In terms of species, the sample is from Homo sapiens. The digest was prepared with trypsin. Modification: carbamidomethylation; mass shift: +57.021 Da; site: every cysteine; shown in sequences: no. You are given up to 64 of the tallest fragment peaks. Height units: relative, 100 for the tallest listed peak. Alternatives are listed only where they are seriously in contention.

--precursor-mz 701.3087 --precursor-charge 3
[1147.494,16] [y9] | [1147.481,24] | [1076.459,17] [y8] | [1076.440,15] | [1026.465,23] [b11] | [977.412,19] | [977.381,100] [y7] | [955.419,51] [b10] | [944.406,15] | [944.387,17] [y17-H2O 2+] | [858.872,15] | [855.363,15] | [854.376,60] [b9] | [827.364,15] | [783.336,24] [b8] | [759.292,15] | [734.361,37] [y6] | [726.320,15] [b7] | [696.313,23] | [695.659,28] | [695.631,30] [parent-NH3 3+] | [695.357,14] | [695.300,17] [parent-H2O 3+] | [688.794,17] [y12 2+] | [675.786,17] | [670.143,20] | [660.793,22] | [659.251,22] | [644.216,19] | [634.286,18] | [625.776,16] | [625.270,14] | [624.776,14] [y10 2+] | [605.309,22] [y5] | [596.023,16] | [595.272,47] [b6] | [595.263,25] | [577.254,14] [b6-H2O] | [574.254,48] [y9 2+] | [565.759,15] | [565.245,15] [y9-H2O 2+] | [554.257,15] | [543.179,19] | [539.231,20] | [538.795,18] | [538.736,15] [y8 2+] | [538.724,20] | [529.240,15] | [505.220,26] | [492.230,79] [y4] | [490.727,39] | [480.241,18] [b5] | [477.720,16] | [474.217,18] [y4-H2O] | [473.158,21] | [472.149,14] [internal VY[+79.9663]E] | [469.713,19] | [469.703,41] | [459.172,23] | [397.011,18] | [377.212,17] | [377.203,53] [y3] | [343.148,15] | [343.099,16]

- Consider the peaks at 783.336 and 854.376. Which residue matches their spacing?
  The separation is 71.040, consistent with alanine (A) at residue mass 71.037.

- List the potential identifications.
  PVGPEDMGATAVY[+79.9663]ELDTEK
Certainty: 0.99

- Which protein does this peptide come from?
  E3 ubiquitin-protein ligase RNF113A (RNF113A, O15541), residues 108 to 126.

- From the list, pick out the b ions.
  b5, b6, b7, b8, b9, b10 and b11.

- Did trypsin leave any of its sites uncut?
  No, none.

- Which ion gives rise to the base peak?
  Peak m/z 977.381 -> y7: the last 7 residues (YELDTEK), charge 1+.